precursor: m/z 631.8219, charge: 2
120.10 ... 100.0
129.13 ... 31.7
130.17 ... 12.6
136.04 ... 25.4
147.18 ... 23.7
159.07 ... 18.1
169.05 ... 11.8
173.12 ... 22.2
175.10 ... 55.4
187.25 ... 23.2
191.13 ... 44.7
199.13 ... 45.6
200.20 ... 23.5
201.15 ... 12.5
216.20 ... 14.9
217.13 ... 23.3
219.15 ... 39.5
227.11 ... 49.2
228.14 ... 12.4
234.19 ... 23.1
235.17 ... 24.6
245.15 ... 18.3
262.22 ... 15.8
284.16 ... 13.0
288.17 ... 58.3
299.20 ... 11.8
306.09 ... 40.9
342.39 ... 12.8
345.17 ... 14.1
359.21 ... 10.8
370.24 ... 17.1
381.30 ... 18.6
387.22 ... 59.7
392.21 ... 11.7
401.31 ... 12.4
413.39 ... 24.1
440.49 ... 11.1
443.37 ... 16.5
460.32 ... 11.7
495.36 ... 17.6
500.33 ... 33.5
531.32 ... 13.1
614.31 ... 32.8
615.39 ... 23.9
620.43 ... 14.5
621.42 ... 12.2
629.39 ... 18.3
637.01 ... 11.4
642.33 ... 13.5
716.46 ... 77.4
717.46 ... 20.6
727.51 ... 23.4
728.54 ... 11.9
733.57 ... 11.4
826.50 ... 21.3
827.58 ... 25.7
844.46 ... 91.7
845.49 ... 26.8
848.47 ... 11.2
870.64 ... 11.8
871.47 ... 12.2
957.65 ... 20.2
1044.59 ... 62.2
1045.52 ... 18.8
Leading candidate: AFSIQSELPDR, near certain
Mods: none; Molecular formula: C55H87N15O19; Precursor mass error: -0.8 ppm; Share of listed intensity explained: 49%; Bonds covered: 8 of 10; Source protein: Tryptophan biosynthesis protein TrpCF (trpC, P57366); Protein positions: 359-369; Measured neutral mass: 1261.629 Da
Matched peaks: {"120.10": "F immonium", "175.10": "y1", "191.13": "a2", "219.15": "b2", "288.17": "b3-H2O", "306.09": "b3", "370.24": "y3-NH3", "387.22": "y3", "401.31": "b4-H2O", "500.33": "y4", "629.39": "y5", "716.46": "y6", "717.46": "y6 13C", "844.46": "y7", "845.49": "y7 13C", "848.47": "a8", "957.65": "y8", "1044.59": "y9", "1045.52": "y9 13C"}

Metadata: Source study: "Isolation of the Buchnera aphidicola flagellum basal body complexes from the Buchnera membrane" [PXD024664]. Biological source: Buchnera aphidicola str. APS (Acyrthosiphon pisum). Conditions of this sample: strain: APS (symbiont of Acyrthosiphon pisum); material: Buchnera cells isolated from pea aphids; host: Acyrthosiphon pisum line LSR1, 4th instar. Enzyme used for proteolysis: trypsin. What were the spectra measured on? Orbitrap Fusion. Fragment masses are of low resolution, good to about 0.5 m/z.